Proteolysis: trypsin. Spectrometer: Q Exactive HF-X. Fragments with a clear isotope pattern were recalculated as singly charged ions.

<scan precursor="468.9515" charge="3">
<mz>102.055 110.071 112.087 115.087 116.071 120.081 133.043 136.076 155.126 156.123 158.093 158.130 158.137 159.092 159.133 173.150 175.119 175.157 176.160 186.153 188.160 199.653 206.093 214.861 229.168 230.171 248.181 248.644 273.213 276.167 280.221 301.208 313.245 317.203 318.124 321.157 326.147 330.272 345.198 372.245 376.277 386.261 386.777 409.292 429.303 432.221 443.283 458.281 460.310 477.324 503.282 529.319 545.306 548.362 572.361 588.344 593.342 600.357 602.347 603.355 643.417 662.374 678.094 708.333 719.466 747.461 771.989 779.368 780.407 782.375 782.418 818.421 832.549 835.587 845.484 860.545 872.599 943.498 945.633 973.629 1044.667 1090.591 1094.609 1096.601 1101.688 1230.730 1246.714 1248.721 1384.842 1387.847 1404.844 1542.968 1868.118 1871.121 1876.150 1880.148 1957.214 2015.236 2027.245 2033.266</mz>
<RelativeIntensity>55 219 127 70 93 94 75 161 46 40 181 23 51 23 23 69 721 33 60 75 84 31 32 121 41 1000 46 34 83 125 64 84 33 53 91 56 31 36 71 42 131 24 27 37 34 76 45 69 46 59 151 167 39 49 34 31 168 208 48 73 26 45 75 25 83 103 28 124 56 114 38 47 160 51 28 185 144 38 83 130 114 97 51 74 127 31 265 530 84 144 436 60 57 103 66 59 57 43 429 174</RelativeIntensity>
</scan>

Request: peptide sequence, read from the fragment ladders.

Precursor record: m/z 468.9515 | charge 3+ | neutral mass 1403.833 Da.

For the y series, read from the C-terminus and start from water plus a proton (19.018):
y1 175.119: +156.101 = R
y? 432.221: +257.102 = a gap consistent with A + W, or C(+57.02) + P, or E + Q
y? 545.306: +113.085 = L/I
y? 818.421: +273.115 = a gap consistent with C(+57.02) + L/I, or S + W
Step from the last y ion to MH+: 586.42 = K(+229.16) with the terminal +229.16

In the b series, reading runs from the N-terminus and begins at a proton (1.007):
b2 747.461: +746.454 = a gap consistent with C(+57.02) + K(+229.16), after taking off the terminal +229.16
b3 860.545: +113.084 = L/I
b4 973.629: +113.084 = L/I
b5 1044.667: +71.038 = A
b6 1101.688: +57.021 = G
b7 1230.730: +129.042 = E
Delta mass, final b ion to full peptide (MH+ minus water): 156.10 = R

The complement of y 818.421 lies 160.03 from b 747.461: C(+57.02)

(+229.16)-K(+229.16)C(+57.02)LIAGER matches; calculated mass 1403.832 Da. Note that the steps do not separate L from I.

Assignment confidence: secure, 99%
Fragment ions: cleaved tag at 230.171; y1+ at 175.119; precursor+ at 1404.844; b3+ at 860.545; y1-NH3+ at 158.093; a3+ at 832.549; b4+ at 973.629; imm(R-NH3) at 112.087; b6+ at 1101.688; b5+ at 1044.667; b2+ at 747.461; a2+ at 719.466; a4+ at 945.633; y4+ at 432.221; imm(C(cam)) at 133.043; imm(E) at 102.055; y7+ at 818.421; y5+ at 545.306; b7+ at 1230.730